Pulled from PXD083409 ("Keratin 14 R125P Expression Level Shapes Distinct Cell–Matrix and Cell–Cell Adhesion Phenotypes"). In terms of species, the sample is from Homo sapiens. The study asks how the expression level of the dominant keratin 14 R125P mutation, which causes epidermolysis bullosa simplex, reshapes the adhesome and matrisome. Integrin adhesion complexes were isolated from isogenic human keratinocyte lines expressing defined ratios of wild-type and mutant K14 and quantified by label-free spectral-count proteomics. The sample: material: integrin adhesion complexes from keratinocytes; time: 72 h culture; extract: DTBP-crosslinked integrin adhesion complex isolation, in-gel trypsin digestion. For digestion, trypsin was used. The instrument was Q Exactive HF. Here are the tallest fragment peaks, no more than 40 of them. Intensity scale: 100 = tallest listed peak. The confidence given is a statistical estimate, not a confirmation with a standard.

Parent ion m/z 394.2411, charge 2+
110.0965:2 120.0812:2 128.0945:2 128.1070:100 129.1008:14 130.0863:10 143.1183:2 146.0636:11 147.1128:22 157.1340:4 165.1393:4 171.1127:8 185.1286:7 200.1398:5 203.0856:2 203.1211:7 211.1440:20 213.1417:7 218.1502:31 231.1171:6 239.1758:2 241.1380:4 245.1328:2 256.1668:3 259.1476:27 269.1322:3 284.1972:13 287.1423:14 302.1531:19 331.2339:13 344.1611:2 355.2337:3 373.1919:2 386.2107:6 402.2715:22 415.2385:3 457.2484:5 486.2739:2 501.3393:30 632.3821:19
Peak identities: 147.1128: y1, 218.1502: y2, 331.2339: y3, 402.2715: y4, 501.3393: y5, 632.3821: y6, 287.1423: b2, 386.2107: b3, 457.2484: b4, 129.1008: y1-H2O, 130.0863: y1-NH3, 200.1398: y2-H2O, 269.1322: b2-H2O, 128.1070: a1, 259.1476: a2, 143.1183: internal VA-CO, 157.1340: internal AL-CO, 171.1127: internal VA, 185.1286: internal AL, 203.1211: internal MV-CO, 231.1171: internal MV, 256.1668: internal ALA, 284.1972: internal VAL, 302.1531: internal MVA, 355.2337: internal VALA, 415.2385: internal MVAL
Assignment: [+42.0106]-LMVALAK
Reliability: very likely
Next best: nothing close
PTMs: acetylation on the N-terminus
Calculated monoisotopic mass: 786.4673 Da
Precursor mass error: +0.4 ppm
Cleavages seen: 6 of 6
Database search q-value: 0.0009
Measured neutral mass: 786.468 Da
Order not shown by the fragments: none